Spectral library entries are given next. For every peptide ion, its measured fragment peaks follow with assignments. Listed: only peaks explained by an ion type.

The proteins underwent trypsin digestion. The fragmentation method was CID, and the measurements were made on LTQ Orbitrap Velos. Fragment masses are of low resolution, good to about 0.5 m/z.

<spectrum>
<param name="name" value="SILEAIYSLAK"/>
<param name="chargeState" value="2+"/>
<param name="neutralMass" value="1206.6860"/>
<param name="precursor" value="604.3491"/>
<peaks>
<p MZ="173.13" h="0.089" annotation="a2"/>
<p MZ="201.08" h="0.141" annotation="b2"/>
<p MZ="218.14" h="0.047" annotation="y2"/>
<p MZ="314.10" h="0.162" annotation="b3"/>
<p MZ="331.24" h="0.068" annotation="y3"/>
<p MZ="415.33" h="0.021" annotation="a4"/>
<p MZ="418.24" h="0.376" annotation="y4"/>
<p MZ="419.31" h="0.057" annotation="y4 iso1"/>
<p MZ="425.22" h="0.067" annotation="b4-H2O"/>
<p MZ="443.23" h="0.194" annotation="b4"/>
<p MZ="444.25" h="0.033" annotation="b4 iso1"/>
<p MZ="486.30" h="0.021" annotation="a5"/>
<p MZ="496.34" h="0.156" annotation="b5-H2O"/>
<p MZ="497.32" h="0.035" annotation="b5-H2O iso1"/>
<p MZ="504.42" h="0.664" annotation="y9^2+"/>
<p MZ="514.22" h="0.212" annotation="b5"/>
<p MZ="515.26" h="0.043" annotation="b5 iso1"/>
<p MZ="563.40" h="0.023" annotation="y5-H2O"/>
<p MZ="581.33" h="0.542" annotation="y5"/>
<p MZ="582.34" h="0.162" annotation="y5 iso1"/>
<p MZ="595.53" h="0.141" annotation="parent-H2O^2+"/>
<p MZ="609.33" h="0.074" annotation="b6-H2O"/>
<p MZ="610.41" h="0.022" annotation="b6-H2O iso1"/>
<p MZ="627.36" h="0.173" annotation="b6"/>
<p MZ="628.44" h="0.041" annotation="b6 iso1"/>
<p MZ="694.43" h="0.410" annotation="y6"/>
<p MZ="695.45" h="0.094" annotation="y6 iso1"/>
<p MZ="762.45" h="0.020" annotation="a7"/>
<p MZ="765.44" h="0.536" annotation="y7"/>
<p MZ="766.48" h="0.208" annotation="y7 iso1"/>
<p MZ="772.56" h="0.068" annotation="b7-H2O"/>
<p MZ="773.45" h="0.026" annotation="b7-H2O iso1"/>
<p MZ="790.42" h="0.231" annotation="b7"/>
<p MZ="791.48" h="0.075" annotation="b7 iso1"/>
<p MZ="859.50" h="0.022" annotation="b8-H2O"/>
<p MZ="877.50" h="0.083" annotation="b8"/>
<p MZ="878.47" h="0.034" annotation="b8 iso1"/>
<p MZ="894.48" h="0.515" annotation="y8"/>
<p MZ="895.53" h="0.209" annotation="y8 iso1"/>
<p MZ="972.60" h="0.076" annotation="b9-H2O"/>
<p MZ="973.55" h="0.040" annotation="b9-H2O iso1"/>
<p MZ="990.53" h="0.084" annotation="b9"/>
<p MZ="991.52" h="0.023" annotation="b9 iso1"/>
<p MZ="1007.58" h="1.000" annotation="y9"/>
<p MZ="1008.57" h="0.474" annotation="y9 iso1"/>
<p MZ="1043.51" h="0.043" annotation="b10-H2O"/>
<p MZ="1061.63" h="0.103" annotation="b10"/>
<p MZ="1062.60" h="0.053" annotation="b10 iso1"/>
</peaks>
</spectrum>
Confidence: firm

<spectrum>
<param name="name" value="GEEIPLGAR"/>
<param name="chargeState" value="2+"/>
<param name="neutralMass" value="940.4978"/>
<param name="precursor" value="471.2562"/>
<peaks>
<p MZ="186.99" h="0.101" annotation="b2"/>
<p MZ="303.13" h="0.026" annotation="y3"/>
<p MZ="316.08" h="0.170" annotation="b3"/>
<p MZ="411.19" h="0.063" annotation="b4-H2O"/>
<p MZ="429.18" h="0.551" annotation="b4"/>
<p MZ="430.14" h="0.082" annotation="b4 iso1"/>
<p MZ="462.34" h="0.328" annotation="parent-H2O^2+"/>
<p MZ="513.33" h="1.000" annotation="y5"/>
<p MZ="514.32" h="0.168" annotation="y5 iso1"/>
<p MZ="626.42" h="0.146" annotation="y6"/>
<p MZ="627.48" h="0.028" annotation="y6 iso1"/>
<p MZ="639.38" h="0.043" annotation="b6"/>
<p MZ="678.42" h="0.029" annotation="b7-H2O"/>
<p MZ="755.44" h="0.162" annotation="y7"/>
<p MZ="756.52" h="0.056" annotation="y7 iso1"/>
</peaks>
</spectrum>
Confidence: firm

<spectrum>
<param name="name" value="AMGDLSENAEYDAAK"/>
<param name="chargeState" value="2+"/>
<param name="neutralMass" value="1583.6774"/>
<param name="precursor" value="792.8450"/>
<peaks>
<p MZ="357.24" h="0.049" annotation="b4-H2O"/>
<p MZ="375.11" h="0.078" annotation="b4"/>
<p MZ="404.24" h="0.102" annotation="y4"/>
<p MZ="460.19" h="0.067" annotation="a5"/>
<p MZ="488.25" h="0.126" annotation="b5"/>
<p MZ="557.33" h="0.050" annotation="b6-H2O"/>
<p MZ="567.28" h="0.218" annotation="y5"/>
<p MZ="568.30" h="0.047" annotation="y5 iso1"/>
<p MZ="575.28" h="0.078" annotation="b6"/>
<p MZ="686.32" h="0.078" annotation="b7-H2O"/>
<p MZ="691.95" h="0.262" annotation="y13^2+"/>
<p MZ="696.35" h="0.312" annotation="y6"/>
<p MZ="697.48" h="0.063" annotation="y6 iso1"/>
<p MZ="704.43" h="0.093" annotation="b7"/>
<p MZ="757.60" h="0.118" annotation="y14^2+"/>
<p MZ="767.41" h="0.235" annotation="y7"/>
<p MZ="768.36" h="0.082" annotation="y7 iso1"/>
<p MZ="783.68" h="0.180" annotation="parent-H2O^2+"/>
<p MZ="871.44" h="0.046" annotation="b9-H2O"/>
<p MZ="872.48" h="0.063" annotation="b9-NH3"/>
<p MZ="881.45" h="0.476" annotation="y8"/>
<p MZ="882.45" h="0.148" annotation="y8 iso1"/>
<p MZ="992.58" h="0.046" annotation="y9-H2O"/>
<p MZ="1001.56" h="0.049" annotation="b10-NH3"/>
<p MZ="1010.53" h="0.438" annotation="y9"/>
<p MZ="1011.46" h="0.206" annotation="y9 iso1"/>
<p MZ="1018.56" h="0.070" annotation="b10"/>
<p MZ="1079.47" h="0.040" annotation="y10-H2O"/>
<p MZ="1097.52" h="1.000" annotation="y10"/>
<p MZ="1098.55" h="0.414" annotation="y10 iso1"/>
<p MZ="1164.58" h="0.055" annotation="b11-NH3"/>
<p MZ="1181.53" h="0.054" annotation="b11"/>
<p MZ="1210.68" h="0.259" annotation="y11"/>
<p MZ="1211.70" h="0.130" annotation="y11 iso1"/>
<p MZ="1296.61" h="0.064" annotation="b12"/>
<p MZ="1297.53" h="0.040" annotation="b12 iso1"/>
<p MZ="1325.71" h="0.043" annotation="y12"/>
<p MZ="1367.59" h="0.039" annotation="b13"/>
<p MZ="1382.66" h="0.208" annotation="y13"/>
<p MZ="1383.70" h="0.094" annotation="y13 iso1"/>
<p MZ="1438.50" h="0.051" annotation="b14"/>
<p MZ="1439.54" h="0.037" annotation="b14 iso1"/>
</peaks>
</spectrum>
Confidence: firm

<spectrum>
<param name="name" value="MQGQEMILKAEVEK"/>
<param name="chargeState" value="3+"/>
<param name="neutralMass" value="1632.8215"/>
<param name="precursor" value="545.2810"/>
<peaks>
<p MZ="260.07" h="0.046" annotation="b2"/>
<p MZ="530.97" h="0.035" annotation="y9^2+"/>
<p MZ="659.62" h="0.024" annotation="y11^2+"/>
<p MZ="688.11" h="1.000" annotation="y12^2+"/>
<p MZ="703.30" h="0.026" annotation="y6"/>
<p MZ="743.36" h="0.104" annotation="y13-NH3^2+ or y13-H2O^2+"/>
<p MZ="752.15" h="0.191" annotation="y13^2+"/>
</peaks>
</spectrum>
Confidence: firm

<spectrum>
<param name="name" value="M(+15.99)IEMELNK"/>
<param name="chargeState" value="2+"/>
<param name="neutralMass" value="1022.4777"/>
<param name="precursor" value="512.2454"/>
<peaks>
<p MZ="233.06" h="0.254" annotation="a2"/>
<p MZ="261.09" h="0.214" annotation="b2 or y2"/>
<p MZ="374.24" h="0.079" annotation="y3"/>
<p MZ="390.17" h="0.126" annotation="b3"/>
<p MZ="391.31" h="0.030" annotation="b3 iso1"/>
<p MZ="617.23" h="0.107" annotation="y5-NH3"/>
<p MZ="634.30" h="0.281" annotation="y5"/>
<p MZ="635.35" h="0.082" annotation="y5 iso1"/>
<p MZ="650.29" h="0.065" annotation="b5"/>
<p MZ="763.35" h="1.000" annotation="y6"/>
<p MZ="764.34" h="0.235" annotation="y6 iso1"/>
<p MZ="876.45" h="0.049" annotation="y7"/>
<p MZ="877.41" h="0.060" annotation="b7"/>
</peaks>
</spectrum>
Confidence: firm